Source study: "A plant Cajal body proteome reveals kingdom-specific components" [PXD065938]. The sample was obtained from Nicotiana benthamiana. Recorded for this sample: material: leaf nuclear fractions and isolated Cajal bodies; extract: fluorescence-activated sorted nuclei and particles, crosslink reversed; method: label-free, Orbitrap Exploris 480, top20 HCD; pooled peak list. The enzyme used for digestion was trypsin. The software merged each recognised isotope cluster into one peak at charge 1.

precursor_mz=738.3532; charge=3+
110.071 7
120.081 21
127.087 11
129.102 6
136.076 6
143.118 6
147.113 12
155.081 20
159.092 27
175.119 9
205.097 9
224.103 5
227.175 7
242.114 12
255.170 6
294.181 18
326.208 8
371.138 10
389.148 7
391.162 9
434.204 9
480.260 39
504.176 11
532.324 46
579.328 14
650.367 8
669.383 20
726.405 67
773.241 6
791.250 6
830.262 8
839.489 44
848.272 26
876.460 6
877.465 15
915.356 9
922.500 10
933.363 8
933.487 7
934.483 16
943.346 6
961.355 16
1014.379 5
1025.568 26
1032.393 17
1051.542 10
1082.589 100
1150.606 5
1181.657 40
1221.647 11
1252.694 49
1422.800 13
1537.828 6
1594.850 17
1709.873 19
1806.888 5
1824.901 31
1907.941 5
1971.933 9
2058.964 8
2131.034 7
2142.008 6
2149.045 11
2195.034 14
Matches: no confident match
Precursor neutral mass: 2212.038 Da